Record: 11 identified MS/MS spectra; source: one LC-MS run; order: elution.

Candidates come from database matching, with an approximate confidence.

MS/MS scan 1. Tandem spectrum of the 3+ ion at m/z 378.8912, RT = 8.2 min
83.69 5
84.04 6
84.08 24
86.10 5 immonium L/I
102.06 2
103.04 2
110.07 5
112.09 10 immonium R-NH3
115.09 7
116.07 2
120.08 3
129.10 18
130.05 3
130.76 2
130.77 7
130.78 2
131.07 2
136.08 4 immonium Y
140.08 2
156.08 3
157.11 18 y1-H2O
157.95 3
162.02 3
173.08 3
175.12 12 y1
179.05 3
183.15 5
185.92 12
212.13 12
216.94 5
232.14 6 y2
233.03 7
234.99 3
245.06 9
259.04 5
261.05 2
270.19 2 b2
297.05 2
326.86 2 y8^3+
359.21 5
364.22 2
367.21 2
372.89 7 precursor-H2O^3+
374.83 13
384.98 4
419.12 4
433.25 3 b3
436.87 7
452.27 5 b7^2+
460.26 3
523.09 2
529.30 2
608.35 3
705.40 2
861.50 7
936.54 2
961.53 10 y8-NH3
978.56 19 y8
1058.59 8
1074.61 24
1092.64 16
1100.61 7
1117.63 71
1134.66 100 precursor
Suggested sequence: RLYTGRRGR
Probability correct: 0.90
Explained intensity: 37%; Bond coverage: 5 of 8; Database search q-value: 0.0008; Protein: Inositol monophosphatase 2 (IMPA2, O14732); Location: 140-148; Measured neutral mass: 1133.652 Da; Order not shown by the fragments: T4-R7

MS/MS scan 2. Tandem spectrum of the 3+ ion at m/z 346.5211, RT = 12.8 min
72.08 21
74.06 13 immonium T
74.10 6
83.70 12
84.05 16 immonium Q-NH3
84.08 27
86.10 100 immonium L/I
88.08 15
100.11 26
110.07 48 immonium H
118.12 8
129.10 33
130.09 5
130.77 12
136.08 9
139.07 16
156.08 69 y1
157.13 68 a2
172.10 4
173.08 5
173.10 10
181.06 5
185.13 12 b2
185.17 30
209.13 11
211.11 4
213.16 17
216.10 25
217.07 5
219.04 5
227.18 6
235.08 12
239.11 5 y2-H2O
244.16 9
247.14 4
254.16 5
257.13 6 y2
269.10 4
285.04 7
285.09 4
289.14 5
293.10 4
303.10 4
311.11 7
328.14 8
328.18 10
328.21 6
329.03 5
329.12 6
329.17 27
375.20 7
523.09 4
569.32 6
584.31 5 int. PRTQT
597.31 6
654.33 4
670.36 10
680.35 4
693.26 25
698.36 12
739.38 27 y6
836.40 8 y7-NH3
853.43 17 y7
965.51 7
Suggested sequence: ALNPRTQTH
Probability correct: 0.98
Explained intensity: 43%; Bond coverage: 4 of 8; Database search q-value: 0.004; Protein: Dihydropyrimidine dehydrogenase [NADP(+)] (DPYD, Q12882); Location: 17-25; Measured neutral mass: 1036.541 Da; Order not shown by the fragments: A1-L2, P4-Q7

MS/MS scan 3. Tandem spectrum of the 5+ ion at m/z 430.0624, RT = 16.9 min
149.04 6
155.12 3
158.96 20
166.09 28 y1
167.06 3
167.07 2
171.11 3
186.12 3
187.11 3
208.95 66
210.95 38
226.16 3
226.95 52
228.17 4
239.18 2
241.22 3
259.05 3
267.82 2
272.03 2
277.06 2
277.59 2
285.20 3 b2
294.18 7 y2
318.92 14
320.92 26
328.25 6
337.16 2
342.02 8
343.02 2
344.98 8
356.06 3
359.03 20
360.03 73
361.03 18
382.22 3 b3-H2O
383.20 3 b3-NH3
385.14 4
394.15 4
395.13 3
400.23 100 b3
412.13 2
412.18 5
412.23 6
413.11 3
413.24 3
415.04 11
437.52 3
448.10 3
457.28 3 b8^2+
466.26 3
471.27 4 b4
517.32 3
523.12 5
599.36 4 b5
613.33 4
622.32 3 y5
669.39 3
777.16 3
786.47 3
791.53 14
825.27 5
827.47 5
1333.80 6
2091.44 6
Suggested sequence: RKDAKSVKIKKNKDNVKF
Probability correct: 0.90
Explained intensity: 24%; Bond coverage: 8 of 17; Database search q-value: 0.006; Protein: Large ribosomal subunit protein eL38 (RPL38, P63173); Location: 17-34; Measured neutral mass: 2145.276 Da; Order not shown by the fragments: R1-K2, S6-K8, I9-K13, D14-V16

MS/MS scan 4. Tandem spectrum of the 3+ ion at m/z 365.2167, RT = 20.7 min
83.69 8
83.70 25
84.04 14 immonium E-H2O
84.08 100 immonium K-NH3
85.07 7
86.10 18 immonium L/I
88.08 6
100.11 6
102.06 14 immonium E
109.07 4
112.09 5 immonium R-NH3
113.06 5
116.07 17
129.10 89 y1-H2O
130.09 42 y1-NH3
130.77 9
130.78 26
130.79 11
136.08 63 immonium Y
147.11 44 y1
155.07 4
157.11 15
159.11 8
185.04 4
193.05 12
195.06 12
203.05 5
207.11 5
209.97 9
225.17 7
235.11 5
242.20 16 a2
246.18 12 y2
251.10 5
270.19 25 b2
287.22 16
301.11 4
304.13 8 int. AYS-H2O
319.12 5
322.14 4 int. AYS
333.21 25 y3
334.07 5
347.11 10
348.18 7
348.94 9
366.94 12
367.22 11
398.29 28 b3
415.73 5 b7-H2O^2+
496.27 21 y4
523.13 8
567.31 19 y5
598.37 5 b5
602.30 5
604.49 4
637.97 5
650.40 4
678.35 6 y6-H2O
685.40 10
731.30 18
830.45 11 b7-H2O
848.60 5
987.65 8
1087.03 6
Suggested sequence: RLKEAYSVK
Probability correct: 0.99
Explained intensity: 61%; Bond coverage: 7 of 8; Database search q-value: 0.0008; Protein: Pre-mRNA-processing-splicing factor 8 (PRPF8, Q6P2Q9); Location: 845-853; Measured neutral mass: 1092.628 Da; Order not shown by the fragments: R1-L2

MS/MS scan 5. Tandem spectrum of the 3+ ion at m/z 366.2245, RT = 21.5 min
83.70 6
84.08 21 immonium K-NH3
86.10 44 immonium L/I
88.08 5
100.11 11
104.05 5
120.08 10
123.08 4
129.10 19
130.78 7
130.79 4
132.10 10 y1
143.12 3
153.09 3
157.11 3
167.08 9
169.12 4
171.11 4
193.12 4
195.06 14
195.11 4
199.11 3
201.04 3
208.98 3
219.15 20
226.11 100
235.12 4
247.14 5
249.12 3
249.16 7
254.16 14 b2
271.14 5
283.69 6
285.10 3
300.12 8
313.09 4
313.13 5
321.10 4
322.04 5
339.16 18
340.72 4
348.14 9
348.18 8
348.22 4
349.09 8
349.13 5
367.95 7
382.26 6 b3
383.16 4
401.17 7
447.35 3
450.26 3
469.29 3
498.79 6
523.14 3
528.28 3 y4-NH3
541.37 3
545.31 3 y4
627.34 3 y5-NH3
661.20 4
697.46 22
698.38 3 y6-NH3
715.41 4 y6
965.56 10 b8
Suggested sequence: RPKAVREQL
Probability correct: 0.98
Explained intensity: 22%; Bond coverage: 4 of 8; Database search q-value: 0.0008; Protein: Interferon regulatory factor 2-binding protein 1 (IRF2BP1, Q8IU81); Location: 225-233; Measured neutral mass: 1095.652 Da; Order not shown by the fragments: R1-P2, A4-V5, R6-Q8

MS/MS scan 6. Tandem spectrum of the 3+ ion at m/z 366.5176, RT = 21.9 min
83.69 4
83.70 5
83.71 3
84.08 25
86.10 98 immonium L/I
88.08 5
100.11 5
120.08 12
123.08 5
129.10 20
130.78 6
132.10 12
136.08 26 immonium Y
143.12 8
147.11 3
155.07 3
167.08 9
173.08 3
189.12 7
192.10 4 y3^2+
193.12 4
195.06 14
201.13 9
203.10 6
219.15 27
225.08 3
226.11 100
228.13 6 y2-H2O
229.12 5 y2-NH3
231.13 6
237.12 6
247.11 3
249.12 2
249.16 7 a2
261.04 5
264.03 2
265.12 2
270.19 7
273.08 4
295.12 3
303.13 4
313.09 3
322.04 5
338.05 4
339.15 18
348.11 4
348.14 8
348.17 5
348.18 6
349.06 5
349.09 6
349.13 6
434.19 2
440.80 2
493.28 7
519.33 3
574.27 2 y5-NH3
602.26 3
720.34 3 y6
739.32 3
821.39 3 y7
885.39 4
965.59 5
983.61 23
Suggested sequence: IYTEHAHQV
Probability correct: 0.90
Explained intensity: 25%; Bond coverage: 3 of 8; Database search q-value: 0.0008; Protein: WD repeat-containing protein 1 (WDR1, O75083); Location: 53-61; Measured neutral mass: 1096.531 Da; Order not shown by the fragments: I1-Y2, E4-A6, H7-V9

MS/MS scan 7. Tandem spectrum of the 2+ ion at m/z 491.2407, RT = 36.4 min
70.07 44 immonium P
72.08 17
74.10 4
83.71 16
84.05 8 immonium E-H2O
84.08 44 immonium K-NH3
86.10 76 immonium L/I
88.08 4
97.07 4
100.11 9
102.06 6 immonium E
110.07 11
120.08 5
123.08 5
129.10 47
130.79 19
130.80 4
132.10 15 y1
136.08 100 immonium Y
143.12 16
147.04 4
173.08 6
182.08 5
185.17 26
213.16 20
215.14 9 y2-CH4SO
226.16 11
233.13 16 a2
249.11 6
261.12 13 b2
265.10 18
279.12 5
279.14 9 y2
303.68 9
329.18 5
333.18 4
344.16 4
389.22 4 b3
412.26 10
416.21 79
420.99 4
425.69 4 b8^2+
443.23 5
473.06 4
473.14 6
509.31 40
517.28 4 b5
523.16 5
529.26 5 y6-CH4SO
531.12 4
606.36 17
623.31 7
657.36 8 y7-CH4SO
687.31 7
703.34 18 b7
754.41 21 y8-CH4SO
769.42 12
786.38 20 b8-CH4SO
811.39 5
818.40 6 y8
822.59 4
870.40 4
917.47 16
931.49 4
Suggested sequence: YPKGAGEM[Oxidation]L
Probability correct: 0.99
Explained intensity: 46%; Bond coverage: 6 of 8; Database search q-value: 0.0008; Protein: Anaphase-promoting complex subunit 16 (ANAPC16, Q96DE5); Location: 38-46; Measured neutral mass: 980.467 Da; Order not shown by the fragments: G4-A5, G6-E7

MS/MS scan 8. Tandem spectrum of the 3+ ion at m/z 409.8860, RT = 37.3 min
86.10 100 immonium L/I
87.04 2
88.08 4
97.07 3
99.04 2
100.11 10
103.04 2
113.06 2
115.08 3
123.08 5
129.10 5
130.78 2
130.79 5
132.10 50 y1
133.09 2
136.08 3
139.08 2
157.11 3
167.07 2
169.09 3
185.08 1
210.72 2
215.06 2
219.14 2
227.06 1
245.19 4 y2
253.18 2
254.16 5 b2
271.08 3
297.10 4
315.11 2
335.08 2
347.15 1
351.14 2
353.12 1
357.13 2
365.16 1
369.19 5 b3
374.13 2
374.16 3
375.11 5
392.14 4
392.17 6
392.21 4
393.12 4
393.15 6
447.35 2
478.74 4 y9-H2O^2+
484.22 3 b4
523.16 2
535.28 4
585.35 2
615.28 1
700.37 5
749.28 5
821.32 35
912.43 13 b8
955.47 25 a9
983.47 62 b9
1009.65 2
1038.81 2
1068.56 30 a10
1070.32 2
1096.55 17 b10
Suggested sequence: RPDDRSQGAII
Probability correct: 0.99
Explained intensity: 63%; Bond coverage: 6 of 10; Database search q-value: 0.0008; Protein: Eukaryotic translation initiation factor 4 gamma 1 (EIF4G1, Q04637); Location: 231-241; Measured neutral mass: 1226.636 Da; Order not shown by the fragments: R1-P2, R5-G8

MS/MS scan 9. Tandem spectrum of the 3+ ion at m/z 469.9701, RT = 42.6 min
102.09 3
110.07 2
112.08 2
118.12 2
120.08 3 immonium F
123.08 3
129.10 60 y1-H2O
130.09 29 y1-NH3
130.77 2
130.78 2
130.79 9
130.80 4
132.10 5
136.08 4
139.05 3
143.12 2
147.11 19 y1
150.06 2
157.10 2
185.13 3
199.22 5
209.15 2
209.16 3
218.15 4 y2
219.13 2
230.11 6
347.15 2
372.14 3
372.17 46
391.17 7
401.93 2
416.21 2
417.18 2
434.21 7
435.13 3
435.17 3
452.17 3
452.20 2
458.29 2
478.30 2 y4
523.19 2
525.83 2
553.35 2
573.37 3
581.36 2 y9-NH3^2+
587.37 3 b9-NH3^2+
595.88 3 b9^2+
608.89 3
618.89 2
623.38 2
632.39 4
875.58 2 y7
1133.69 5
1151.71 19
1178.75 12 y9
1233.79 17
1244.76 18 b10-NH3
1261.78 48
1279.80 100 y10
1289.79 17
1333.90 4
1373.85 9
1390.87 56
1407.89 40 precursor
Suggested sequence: KTFRIKRFLAK
Probability correct: 0.99
Explained intensity: 46%; Bond coverage: 6 of 10; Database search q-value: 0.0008; Protein: Large ribosomal subunit protein eL39 (RPL39, P62891); Location: 5-15; Measured neutral mass: 1406.888 Da; Order not shown by the fragments: F3-R4, I5-R7, F8-L9

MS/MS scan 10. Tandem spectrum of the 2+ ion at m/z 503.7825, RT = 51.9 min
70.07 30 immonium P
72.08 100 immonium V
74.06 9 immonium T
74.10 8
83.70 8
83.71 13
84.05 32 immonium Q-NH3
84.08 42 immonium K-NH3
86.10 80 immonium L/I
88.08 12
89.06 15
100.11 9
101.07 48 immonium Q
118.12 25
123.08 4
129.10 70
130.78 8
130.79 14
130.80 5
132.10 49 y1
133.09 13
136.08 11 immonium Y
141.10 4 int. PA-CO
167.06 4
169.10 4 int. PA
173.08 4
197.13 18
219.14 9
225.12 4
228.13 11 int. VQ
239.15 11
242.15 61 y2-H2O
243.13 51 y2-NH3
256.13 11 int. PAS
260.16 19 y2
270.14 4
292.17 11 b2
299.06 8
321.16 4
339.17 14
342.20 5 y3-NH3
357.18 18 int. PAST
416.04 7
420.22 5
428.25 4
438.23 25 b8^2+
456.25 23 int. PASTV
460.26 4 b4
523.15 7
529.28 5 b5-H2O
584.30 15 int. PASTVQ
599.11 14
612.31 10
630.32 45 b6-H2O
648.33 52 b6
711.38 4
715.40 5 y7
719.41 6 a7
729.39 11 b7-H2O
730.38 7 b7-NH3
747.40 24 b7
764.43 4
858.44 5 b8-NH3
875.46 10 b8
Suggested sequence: KYPASTVQI
Probability correct: 0.99
Explained intensity: 71%; Bond coverage: 5 of 8; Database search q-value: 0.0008; Protein: Nucleolar protein 56 (NOP56, O00567); Location: 320-328; Measured neutral mass: 1005.550 Da; Order not shown by the fragments: K1-Y2, P3-A4, S5-T6

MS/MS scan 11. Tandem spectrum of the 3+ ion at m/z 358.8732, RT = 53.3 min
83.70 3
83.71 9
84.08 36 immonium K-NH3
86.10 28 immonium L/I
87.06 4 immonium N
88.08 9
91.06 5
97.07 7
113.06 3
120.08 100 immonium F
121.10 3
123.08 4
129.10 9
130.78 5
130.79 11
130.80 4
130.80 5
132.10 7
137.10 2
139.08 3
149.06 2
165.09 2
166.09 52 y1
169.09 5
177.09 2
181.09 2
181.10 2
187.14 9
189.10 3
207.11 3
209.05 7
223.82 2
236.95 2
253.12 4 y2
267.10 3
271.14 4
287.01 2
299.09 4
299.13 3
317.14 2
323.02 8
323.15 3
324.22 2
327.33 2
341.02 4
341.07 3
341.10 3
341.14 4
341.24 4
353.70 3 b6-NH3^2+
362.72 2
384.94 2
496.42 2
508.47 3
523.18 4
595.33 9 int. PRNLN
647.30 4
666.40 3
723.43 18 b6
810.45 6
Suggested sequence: KPRNLNVSF
Probability correct: 0.85
Explained intensity: 56%; Bond coverage: 3 of 8; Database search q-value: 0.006; Protein: Plexin-D1 (PLXND1, Q9Y4D7); Location: 1554-1562; Measured neutral mass: 1073.598 Da; Order not shown by the fragments: K1-N6

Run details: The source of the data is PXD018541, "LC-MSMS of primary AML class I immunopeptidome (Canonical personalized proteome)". The sample derives from Homo sapiens. The workflow contained no protease digestion step. Mass spectrometer used: Q Exactive HF.